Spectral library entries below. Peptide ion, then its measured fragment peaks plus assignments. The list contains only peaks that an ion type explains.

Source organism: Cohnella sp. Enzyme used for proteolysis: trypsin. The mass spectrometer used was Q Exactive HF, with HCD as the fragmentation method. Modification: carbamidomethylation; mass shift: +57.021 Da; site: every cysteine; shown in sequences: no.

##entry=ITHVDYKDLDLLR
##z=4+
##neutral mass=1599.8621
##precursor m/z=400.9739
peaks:
[110.0718 10] <immonium H>
[136.0762 11] <immonium Y>
[175.1193 18] <y1>
[239.1136 28] <internal-TH>
[271.1761 100] <y2-17>
[288.2030 23] <y2>
[436.7666 6] <y7(2+)>
[453.2116 12] <internal-THVD>
[462.9212 9] <y11(3+)>
[463.2524 14] <y11(3+)+i>
[496.6025 19] <y12(3+)>
[516.3143 20] <y4>
[518.2994 14] <y8(2+)>
[518.7965 14] <y8(2+)+i>
[575.8095 10] <y9(2+)>
[625.3458 14] <y10(2+)>
[625.8477 14] <y10(2+)+i>
[629.3959 8] <y5>
[744.4285 26] <y6>
Chance of being right: 99%

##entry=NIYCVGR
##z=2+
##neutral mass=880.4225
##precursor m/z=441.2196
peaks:
[112.0874 6] <immonium R-17>
[136.0760 43] <immonium Y>
[158.0930 9] <y1-17>
[175.1197 38] <y1>
[200.1398 98] <a2>
[211.1081 6] <b2-17>
[228.1351 19] <b2>
[232.1413 6] <y2>
[331.2096 11] <y3>
[480.1934 11] <internal-YCVG>
[491.2397 22] <y4>
[654.3041 100] <y5>
Chance of being right: 99%